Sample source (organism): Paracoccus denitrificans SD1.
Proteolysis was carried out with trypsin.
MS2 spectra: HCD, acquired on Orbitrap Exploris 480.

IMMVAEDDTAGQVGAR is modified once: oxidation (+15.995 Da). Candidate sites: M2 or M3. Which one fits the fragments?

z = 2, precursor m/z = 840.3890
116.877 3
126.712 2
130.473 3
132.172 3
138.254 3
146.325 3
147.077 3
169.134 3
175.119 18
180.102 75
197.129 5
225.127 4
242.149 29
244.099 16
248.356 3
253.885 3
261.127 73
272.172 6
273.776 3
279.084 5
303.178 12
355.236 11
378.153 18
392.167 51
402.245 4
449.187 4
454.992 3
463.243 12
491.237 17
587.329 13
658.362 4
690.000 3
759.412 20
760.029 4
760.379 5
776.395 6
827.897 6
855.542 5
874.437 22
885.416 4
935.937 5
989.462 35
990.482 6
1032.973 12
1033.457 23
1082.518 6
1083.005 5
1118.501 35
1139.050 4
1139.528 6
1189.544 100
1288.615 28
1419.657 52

With the modification on M2 there is a fit to b2 at 261.127 and y14 at 1419.657; with it on M3 there is not. With the modification at M2, the peptide reads IM(+15.99)MVAEDDTAGQVGAR.

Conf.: very high, 99%
Explained peaks: 175.119 -> y1, 197.129 -> b2-CH4SO, 261.127 -> b2, 279.084 -> M(+15.99)M internal, 303.178 -> y3, 378.153 -> M(+15.99)MV internal, 392.167 -> b3, 402.245 -> y4, 449.187 -> M(+15.99)MVA internal, 463.243 -> a4, 491.237 -> b4, 587.329 -> y6, 658.362 -> y7, 759.412 -> y8, 874.437 -> y9, 989.462 -> y10, 1118.501 -> y11, 1189.544 -> y12, 1288.615 -> y13, 1419.657 -> y14